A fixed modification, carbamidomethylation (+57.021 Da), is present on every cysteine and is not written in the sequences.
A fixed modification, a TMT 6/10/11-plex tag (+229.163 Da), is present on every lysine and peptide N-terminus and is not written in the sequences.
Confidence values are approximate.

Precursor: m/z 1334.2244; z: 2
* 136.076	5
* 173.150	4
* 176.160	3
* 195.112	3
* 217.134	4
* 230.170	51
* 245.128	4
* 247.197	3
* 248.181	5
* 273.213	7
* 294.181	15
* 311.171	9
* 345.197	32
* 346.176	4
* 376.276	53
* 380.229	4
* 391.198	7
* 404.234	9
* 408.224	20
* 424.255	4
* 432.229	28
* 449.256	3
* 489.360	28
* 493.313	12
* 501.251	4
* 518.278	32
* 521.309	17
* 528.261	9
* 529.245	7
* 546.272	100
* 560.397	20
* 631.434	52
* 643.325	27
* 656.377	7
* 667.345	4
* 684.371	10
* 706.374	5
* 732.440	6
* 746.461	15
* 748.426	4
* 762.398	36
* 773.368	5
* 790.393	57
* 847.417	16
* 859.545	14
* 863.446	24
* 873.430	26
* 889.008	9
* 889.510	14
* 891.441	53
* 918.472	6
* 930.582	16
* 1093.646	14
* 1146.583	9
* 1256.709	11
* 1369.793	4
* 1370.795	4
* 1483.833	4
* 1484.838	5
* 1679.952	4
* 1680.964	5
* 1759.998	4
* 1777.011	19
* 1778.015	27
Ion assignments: y1 +K (376.276), y2 +L (489.360), y3 +A (560.397), y4 +A (631.434), y5 +D (746.461), y6 +L (859.545), y7 +A (930.582), y8 +Y (1093.646), y9 +Y (1256.709), y10 +L (1369.793), y11 +N (1483.833), y13 +PV (1679.952), y14 +P (1777.011), y14 2+ (889.008), b1 +D (345.197), b2 +S (432.229), b3 +N (546.272), b4 +P (643.325), b5 +F (790.393), b6 +T (891.441), y14-NH3 (1759.998), b3-H2O (528.261), b3-NH3 (529.245), b5-NH3 (773.368), b6-H2O (873.430), a2 (404.234), a3 (518.278), a5 (762.398), a6 (863.446), int(PP) (195.112), int(PF-CO) (217.134), int(PF) (245.128), int(PPV) (294.181), int(PVN) (311.171), int(PFT) (346.176), int(NLY) (391.198), int(PPVN) (408.224), int(PVNL) (424.255), int(PPVNL) (521.309), int(PPVNLY) (684.371), imm Y (136.076), cleaved tag (230.170), y14 2+ isotope (889.510), y10 isotope (1370.795), y11 isotope (1484.838), y13 isotope (1680.964), y14 isotope (1778.015)
Candidate peptides: {"DSNPFTPPVNLYYALDAALK": 0.99}
Calculated monoisotopic mass: 2666.4361 Da
Precursor error: -0.7 ppm
Matched intensity: 90%
Species: Synechococcus elongatus
Precursor neutral mass: 2666.434 Da

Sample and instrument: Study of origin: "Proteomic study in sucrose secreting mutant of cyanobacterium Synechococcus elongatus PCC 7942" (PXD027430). Origin (species): Synechococcus elongatus PCC 7942 = FACHB-805. Recorded for this sample: strain: PCC 7942. Proteins were digested with trypsin. MS used: Q Exactive HF.